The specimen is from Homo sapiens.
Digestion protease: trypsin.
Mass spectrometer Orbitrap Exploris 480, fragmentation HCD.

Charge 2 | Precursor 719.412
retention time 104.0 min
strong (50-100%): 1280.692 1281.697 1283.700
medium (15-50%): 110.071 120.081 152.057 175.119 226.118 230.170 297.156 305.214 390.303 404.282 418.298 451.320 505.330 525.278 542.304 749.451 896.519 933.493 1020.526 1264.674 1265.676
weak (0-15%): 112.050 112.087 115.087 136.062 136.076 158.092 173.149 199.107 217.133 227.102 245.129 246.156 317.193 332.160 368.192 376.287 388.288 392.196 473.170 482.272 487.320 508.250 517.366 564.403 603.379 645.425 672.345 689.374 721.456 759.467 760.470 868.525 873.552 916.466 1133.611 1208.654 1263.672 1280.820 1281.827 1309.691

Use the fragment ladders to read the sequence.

Since the precursor at m/z 719.412 has charge 2+, its neutral mass is 1436.809 Da.

From a start of water plus a proton (19.018), the y ions read from the C-terminal end:
y1 175.119: +156.101 = R
y2 246.156: +71.037 = A
y3 317.193: +71.037 = A
y5 542.304: +225.111 = tentatively P + Q, order unknown
y6 689.374: +147.070 = F
y8 933.493: +244.119 = tentatively F + P, or L/I + M, order unknown
y9 1020.526: +87.033 = S
Last y ion to whole peptide (MH+): 417.29 = L/I with the terminal +304.21

b series, read from the N-terminus, starting from a proton (1.007):
b1 418.298: +417.291 = L/I with the terminal +304.21
b2 505.330: +87.032 = S
b4 749.451: +244.121 = tentatively F + P, or L/I + M, order unknown
b5 896.519: +147.068 = F

Sequence with mass gaps: [TMTpro]-LS[244.121]F[225.111]AAR. Each L may be isoleucine.

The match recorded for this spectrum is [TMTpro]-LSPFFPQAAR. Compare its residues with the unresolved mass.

Gap 244.121 -> PF (244.121)
Gap 225.111 -> PQ (225.111)
The peptide's calculated mass is 1436.810 Da.

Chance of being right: 0.99
Ion assignments: 112.09 (imm(R-17)), 120.08 (imm(F)), 158.09 (y1-17), 175.12 (y1), 246.16 (y2), 297.16 (internal PQA), 305.21 (whole tag), 317.19 (y3), 332.16 (internal SPF), 368.19 (internal PQAA), 390.30 (a1), 392.20 (internal PFF), 418.30 (b1), 487.32 (b2-18), 505.33 (b2), 525.28 (y5-17), 542.30 (y5), 672.35 (y6-17), 689.37 (y6), 721.46 (a4), 749.45 (b4), 868.53 (a5), 896.52 (b5), 916.47 (y8-17), 933.49 (y8), 1020.53 (y9)